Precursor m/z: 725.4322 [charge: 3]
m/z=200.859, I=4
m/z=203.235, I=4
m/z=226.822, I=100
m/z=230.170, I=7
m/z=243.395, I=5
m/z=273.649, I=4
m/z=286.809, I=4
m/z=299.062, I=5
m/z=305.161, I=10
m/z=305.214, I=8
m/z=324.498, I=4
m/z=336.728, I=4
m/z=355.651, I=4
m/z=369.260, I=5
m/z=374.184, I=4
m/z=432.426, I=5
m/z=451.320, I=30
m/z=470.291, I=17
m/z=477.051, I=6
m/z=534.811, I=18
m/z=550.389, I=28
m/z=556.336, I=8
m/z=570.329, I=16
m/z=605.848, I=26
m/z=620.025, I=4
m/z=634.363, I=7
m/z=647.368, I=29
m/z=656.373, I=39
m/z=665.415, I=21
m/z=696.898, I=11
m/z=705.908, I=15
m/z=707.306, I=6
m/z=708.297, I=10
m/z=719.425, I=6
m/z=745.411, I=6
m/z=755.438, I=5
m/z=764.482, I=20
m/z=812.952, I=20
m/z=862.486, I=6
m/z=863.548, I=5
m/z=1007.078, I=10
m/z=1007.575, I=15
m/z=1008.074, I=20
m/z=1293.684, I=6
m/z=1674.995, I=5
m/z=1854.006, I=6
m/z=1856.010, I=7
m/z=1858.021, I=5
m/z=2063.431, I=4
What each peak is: 451.320: y1, 550.389: y2, 665.415: y3, 764.482: y4, 863.548: y5, 369.260: b1(2+), 470.291: b3(2+), 534.811: b4(2+), 570.329: b5(2+), 605.848: b6(2+), 656.373: b7(2+), 705.908: b8(2+), 755.438: b9(2+), 812.952: b10(2+), 862.486: b11(2+), 647.368: b7-18(2+), 696.898: b8-18(2+), 719.425: prec-18(3+), 305.214: tag ion
Match: (tmtpro)-K(tmtpro)SDEAATVVDVK(tmtpro)
Match confidence: almost certain
Modifications: a TMTpro tag on the N-terminus, a TMTpro tag on K1 and a TMTpro tag on K12; Chemical formula: C77[13C]21H167N17[15N]6O30; Monoisotopic mass: 2173.2776 Da; Mass error: -1.3 ppm; Cleavages seen: 10 of 11; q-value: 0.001; From protein: Large ribosomal subunit protein bL21 (rplU, Q6MGS3); Taxon: Bdellovibrio bacteriovorus; Residues the ladder does not order: S2-D3

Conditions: The digestion used trypsin. Run on Orbitrap Fusion Lumos.